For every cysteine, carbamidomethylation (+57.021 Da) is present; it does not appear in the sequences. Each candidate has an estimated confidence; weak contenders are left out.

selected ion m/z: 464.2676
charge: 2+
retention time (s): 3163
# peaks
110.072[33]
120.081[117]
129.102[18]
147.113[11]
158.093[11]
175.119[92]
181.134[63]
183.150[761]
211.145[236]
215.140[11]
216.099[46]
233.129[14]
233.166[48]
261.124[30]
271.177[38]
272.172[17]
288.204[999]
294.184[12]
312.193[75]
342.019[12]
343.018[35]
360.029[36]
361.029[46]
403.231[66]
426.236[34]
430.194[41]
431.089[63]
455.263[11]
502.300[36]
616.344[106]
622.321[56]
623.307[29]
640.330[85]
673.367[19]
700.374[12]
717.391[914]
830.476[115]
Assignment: PITNVDLR (0.99)
PTMs: none; Precursor mass error: +2.3 ppm; Cleavages seen: 7 of 7; From protein: Ubiquitin carboxyl-terminal hydrolase 39 (USP39, Q53GS9); Measured neutral mass: 926.521 Da
Assigned peaks:
- y1-NH3, 158.09
- y1, 175.12
- a2, 183.15
- b2, 211.15
- int(IT), 215.14
- int(TN), 216.10
- y2-NH3, 271.18
- y2, 288.20
- b3-H2O, 294.18
- b3, 312.19
- y3, 403.23
- b4, 426.24
- int(TNVD), 430.19
- parent-H2O²⁺, 455.26
- y4, 502.30
- y5, 616.34
- b6-H2O, 622.32
- b6-NH3, 623.31
- b6, 640.33
- y6, 717.39
- y7, 830.48

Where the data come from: The sample was sourced from Homo sapiens. Note that fragmentation was by HCD.